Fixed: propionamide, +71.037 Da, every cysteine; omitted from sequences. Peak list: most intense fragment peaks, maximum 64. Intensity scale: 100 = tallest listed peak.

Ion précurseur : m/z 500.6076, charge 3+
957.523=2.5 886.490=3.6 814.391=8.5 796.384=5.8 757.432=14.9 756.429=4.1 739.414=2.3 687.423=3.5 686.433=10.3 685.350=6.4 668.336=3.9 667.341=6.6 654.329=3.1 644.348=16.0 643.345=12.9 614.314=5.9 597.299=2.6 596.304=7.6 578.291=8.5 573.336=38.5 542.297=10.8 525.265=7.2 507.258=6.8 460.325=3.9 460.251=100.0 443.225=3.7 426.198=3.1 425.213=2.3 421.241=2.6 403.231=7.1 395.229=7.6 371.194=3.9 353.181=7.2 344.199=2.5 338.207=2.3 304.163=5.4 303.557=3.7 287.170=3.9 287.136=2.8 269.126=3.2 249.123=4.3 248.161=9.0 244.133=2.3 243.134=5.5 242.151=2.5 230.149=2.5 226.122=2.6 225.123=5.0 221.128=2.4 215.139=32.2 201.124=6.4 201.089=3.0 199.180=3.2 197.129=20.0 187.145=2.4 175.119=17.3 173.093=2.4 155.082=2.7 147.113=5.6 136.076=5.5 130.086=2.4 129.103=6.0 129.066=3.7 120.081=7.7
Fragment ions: 155.082 AT-H2O internal, 173.093 AT internal, 175.119 y1, 201.089 AE internal, 215.139 a2, 225.123 b2-H2O, 242.151 LQ internal, 243.134 b2, 287.136 y2-NH3, 287.170 y5 2+, 304.163 y2, 353.181 b3-H2O, 371.194 b3, 403.231 y3, 443.225 y4-NH3, 460.251 y4, 525.265 b5-H2O, 573.336 y5, 596.304 b6-H2O, 614.314 b6, 667.341 b7-H2O, 668.336 b7-NH3, 685.350 b7, 796.384 b8-H2O, 814.391 b8, 886.490 y8, 957.523 y9
Top candidate: ELQATAAELLGVER
Assignment confidence: 0.99
Modified residues: none; Theoretical neutral mass: 1498.7991 Da; Mass error: +1.2 ppm; Backbone bonds with an ion: 11 of 13; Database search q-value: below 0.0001; From protein: Threonine aldolase 1 (THA1, F1MVX8); Position in protein: 106-119; Order not shown by the fragments: E1-L2, A4-T5
Probably co-isolated: EILTFFTK (2+, m/z 499.78): 147.113 y1, 248.161 y2, 395.229 y3, 542.297 y4, 643.345 y5, 756.429 y6

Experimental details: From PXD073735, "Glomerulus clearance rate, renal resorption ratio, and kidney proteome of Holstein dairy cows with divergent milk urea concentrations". Species sampled: Bos taurus. Recorded for this sample: strain: German Holstein; material: kidney cortex and medulla; medium: total mixed ration, 15% crude protein. Proteins were proteolysed with trypsin. Note that the instrument was Q Exactive HF.